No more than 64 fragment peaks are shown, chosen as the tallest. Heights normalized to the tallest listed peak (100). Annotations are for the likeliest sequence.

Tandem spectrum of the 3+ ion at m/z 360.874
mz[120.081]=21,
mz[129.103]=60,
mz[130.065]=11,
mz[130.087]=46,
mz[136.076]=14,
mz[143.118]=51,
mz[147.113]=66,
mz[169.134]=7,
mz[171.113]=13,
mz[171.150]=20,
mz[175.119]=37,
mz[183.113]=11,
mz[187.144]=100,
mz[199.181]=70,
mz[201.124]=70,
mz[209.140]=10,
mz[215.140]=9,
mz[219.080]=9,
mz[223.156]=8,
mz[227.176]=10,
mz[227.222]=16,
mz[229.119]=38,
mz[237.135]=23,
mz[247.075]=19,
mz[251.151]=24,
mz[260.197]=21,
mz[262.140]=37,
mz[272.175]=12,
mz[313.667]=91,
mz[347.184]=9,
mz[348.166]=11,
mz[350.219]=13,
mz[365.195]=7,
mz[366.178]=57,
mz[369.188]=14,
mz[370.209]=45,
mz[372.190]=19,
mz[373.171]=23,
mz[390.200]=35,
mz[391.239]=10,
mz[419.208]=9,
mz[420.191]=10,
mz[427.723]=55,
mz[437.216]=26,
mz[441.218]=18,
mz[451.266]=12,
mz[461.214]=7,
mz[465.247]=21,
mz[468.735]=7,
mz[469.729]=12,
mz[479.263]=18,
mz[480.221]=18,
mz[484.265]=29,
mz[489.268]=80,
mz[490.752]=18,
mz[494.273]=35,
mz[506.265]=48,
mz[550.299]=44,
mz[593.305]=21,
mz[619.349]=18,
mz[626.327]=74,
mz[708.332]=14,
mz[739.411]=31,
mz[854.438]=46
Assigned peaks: 147.113: y1+, 262.140: y2+, 390.200: y3+, 489.268: y4+, 626.327: y5+, 313.667: y5++, 739.411: y6+, 370.209: y6++, 854.438: y7+, 427.723: y7++, 484.265: y8++, 227.176: b2+, 129.103: y1-H2O+, 130.087: y1-NH3+, 372.190: y3-H2O+, 373.171: y3-NH3+, 419.208: y7-NH3++, 199.181: a2+, 201.124: ID-CO internal, 209.140: HV-CO internal, 223.156: LH-CO internal, 229.119: ID internal, 237.135: HV internal, 251.151: LH internal, 350.219: LHV internal, 365.195: HVQ internal, 366.178: DLH internal, 465.247: DLHV internal, 479.263: IDLH internal, 480.221: HVQD internal
ID: IIDLHVQDK
Reliability: 0.99
Lower-ranked matches: n/a
Calculated monoisotopic mass: 1079.5975 Da | Measured neutral mass: 1079.600 Da | Order not fixed by the main ion series: none

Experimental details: The sample originates from Danio rerio. The sample was digested using trypsin. Fragmentation method: HCD.